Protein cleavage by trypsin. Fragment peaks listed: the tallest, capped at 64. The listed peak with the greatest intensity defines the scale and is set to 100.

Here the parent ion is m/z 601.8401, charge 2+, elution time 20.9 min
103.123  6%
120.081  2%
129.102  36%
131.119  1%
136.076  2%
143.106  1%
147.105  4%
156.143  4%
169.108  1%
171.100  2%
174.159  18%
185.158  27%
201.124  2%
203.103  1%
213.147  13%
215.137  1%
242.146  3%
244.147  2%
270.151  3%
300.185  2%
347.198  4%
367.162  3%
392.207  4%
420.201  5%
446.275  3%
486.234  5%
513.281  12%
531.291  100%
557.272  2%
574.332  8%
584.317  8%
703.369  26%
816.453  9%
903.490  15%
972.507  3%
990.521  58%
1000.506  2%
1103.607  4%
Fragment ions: y3 at 347.198, y4 at 446.275, y5 at 574.332, y6 at 703.369, y7 at 816.453, y8 at 903.490, y9 at 990.521, y10 at 1103.607, y9-H2O at 972.507
ID: VLSSIEQVTAR (99%)
Formula: C51H91N15O18
Calculated mass: 1201.6667 Da
Share of listed intensity explained: 32%
Measured neutral mass: 1201.666 Da
Stretches of unproven order: T9-R11